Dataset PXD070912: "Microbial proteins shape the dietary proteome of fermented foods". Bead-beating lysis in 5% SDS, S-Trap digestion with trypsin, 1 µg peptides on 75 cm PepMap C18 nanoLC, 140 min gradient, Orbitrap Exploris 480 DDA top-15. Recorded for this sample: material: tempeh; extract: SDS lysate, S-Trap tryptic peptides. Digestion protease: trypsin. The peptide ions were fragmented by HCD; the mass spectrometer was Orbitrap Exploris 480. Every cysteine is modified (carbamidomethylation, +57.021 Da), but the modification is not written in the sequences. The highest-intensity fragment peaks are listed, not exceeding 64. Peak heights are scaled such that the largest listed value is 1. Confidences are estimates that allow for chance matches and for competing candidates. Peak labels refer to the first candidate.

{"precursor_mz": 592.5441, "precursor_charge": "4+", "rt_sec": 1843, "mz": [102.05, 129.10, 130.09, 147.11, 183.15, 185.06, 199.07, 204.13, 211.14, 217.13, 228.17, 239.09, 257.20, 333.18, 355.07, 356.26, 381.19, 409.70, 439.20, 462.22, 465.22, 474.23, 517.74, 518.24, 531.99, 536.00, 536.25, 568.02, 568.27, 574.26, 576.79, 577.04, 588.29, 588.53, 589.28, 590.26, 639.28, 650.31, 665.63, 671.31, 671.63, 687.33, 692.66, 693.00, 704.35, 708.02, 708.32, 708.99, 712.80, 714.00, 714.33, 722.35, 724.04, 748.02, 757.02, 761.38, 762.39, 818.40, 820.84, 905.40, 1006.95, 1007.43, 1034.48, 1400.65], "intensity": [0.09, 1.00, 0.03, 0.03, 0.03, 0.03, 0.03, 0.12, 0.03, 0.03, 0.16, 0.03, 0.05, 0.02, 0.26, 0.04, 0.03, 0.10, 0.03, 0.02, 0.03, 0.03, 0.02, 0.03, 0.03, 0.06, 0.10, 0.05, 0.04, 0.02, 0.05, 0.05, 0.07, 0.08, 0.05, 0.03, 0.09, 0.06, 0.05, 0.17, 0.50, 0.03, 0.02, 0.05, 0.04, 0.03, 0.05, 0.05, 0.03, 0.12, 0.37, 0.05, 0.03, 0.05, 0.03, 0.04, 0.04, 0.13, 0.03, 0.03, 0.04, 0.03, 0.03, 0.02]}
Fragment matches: y1 = 147.11; y2 = 204.13; y3 = 333.18; y4 = 462.22; y7 = 704.35; y8 = 761.38; y8++ = 381.19; y9 = 818.40; y9++ = 409.70; y10++ = 474.23; y11 = 1034.48; y11++ = 517.74; y14++ = 639.28; y15++ = 712.80; y20+++ = 671.31; y21+++ = 714.00; b2 = 228.17; b3 = 356.26; y1-H2O = 129.10; y1-NH3 = 130.09; y7-NH3 = 687.33; y10-H2O++ = 465.22; b2-NH3 = 211.14; parent-NH3++++ = 588.29; imm. E = 102.05; y11++ iso1 = 518.24; parent-NH3++++ iso1 = 588.53
Proposed peptide: VKKPFKNTM[Oxidation]GGESEGGGGKEEGK
ID confidence: 0.99
Next best: nothing close
PTMs: oxidation on M9; Chemical formula: C99H163N29O36S; Mass error: -2.7 ppm; Share of listed intensity explained: 51%; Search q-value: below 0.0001; Observed mass: 2366.147 Da; Residues whose order the peaks leave open: V1-K2, P4-T8, G10-E12, G17-K19